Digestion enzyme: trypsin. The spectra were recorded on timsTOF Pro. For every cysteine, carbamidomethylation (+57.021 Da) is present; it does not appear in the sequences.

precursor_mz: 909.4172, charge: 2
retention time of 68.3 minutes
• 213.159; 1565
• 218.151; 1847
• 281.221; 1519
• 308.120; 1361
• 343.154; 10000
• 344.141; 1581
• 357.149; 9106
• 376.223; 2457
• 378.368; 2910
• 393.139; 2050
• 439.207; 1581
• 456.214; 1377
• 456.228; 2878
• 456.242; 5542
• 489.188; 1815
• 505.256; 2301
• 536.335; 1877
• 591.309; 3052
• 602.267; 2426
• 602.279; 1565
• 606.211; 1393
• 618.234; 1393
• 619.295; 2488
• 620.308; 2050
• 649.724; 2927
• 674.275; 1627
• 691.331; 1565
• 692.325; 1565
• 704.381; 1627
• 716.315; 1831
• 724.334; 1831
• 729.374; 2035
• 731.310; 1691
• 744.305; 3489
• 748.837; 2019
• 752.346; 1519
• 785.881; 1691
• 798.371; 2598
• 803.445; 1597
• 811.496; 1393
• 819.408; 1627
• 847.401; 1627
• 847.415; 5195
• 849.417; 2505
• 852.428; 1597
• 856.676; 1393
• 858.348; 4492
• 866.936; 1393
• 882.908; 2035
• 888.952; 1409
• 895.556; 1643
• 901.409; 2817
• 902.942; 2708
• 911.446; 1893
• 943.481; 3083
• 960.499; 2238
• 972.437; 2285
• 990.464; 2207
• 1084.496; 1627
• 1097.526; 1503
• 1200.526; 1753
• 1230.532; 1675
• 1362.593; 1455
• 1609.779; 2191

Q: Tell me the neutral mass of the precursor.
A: First m/z − 1.00728, then × 2: 1816.820 Da.

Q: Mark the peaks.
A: 357.149 -> y3 +HSN, 456.214 -> y4 +V, 744.305 -> y6 +CQ, 858.348 -> y7 +N, 1362.593 -> y11, 343.154 -> b3 +NDL, 456.242 -> b4 +L, 847.415 -> b7 +YDI, 960.499 -> b8 +L, 785.881 -> y13-H2O++, 602.279 -> b5-NH3, 716.315 -> b6-H2O, 943.481 -> b8-NH3

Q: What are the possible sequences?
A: NDLLYDILNCQVHSN [very high, 99%]

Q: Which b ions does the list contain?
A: b3, b4, b7 and b8.